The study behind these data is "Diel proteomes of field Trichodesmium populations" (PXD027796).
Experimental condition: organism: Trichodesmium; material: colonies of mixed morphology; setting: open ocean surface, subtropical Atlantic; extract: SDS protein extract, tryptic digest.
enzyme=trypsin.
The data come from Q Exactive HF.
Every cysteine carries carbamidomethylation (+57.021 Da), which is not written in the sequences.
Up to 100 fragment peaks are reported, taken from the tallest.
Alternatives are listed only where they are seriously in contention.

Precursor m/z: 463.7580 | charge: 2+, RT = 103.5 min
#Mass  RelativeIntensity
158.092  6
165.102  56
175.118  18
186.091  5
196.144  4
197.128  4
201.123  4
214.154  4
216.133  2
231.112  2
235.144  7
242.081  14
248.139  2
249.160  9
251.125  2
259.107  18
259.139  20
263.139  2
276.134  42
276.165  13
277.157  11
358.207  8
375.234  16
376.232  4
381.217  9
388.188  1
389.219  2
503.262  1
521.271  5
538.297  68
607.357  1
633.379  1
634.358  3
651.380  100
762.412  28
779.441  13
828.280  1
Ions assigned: none made
Peptide call: no confident match